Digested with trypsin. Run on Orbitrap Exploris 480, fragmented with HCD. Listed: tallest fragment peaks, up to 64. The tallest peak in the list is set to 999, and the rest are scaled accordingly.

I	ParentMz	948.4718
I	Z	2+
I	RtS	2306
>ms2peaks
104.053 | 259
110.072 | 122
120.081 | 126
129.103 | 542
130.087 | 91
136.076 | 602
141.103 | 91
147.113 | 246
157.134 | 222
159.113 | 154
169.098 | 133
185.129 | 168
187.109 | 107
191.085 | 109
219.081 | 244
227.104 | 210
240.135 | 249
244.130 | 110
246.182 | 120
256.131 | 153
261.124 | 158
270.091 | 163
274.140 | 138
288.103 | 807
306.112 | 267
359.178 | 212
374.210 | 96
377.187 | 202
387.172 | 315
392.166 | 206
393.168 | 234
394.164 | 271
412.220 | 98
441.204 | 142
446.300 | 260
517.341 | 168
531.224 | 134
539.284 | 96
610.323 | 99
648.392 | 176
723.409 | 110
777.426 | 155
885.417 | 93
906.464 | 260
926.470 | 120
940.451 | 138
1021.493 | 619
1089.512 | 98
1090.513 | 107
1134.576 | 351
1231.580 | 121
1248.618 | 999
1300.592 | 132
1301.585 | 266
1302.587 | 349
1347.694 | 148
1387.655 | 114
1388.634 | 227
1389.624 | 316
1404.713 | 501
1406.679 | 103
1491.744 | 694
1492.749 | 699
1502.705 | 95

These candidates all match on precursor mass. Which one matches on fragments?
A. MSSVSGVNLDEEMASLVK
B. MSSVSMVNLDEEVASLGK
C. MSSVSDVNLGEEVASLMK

A

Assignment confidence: 0.90
Peak identities: 104.05 is immonium M, 129.10 is y1-H2O, 130.09 is y1-NH3, 147.11 is y1, 159.11 is internal SV-CO, 169.10 is internal SV-H2O, 187.11 is internal SV, 191.09 is a2, 219.08 is b2, 244.13 is internal VSG, 246.18 is y2, 256.13 is internal SSV-H2O, 274.14 is internal SSV, 288.10 is b3-H2O, 306.11 is b3, 387.17 is b4-H2O, 446.30 is y4, 517.34 is y5, 531.22 is b6-H2O, 777.43 is y7, 906.46 is y8, 1021.49 is y9, 1134.58 is y10, 1248.62 is y11, 1347.69 is y12, 1404.71 is y13, 1491.74 is y14, 1492.75 is y14 iso1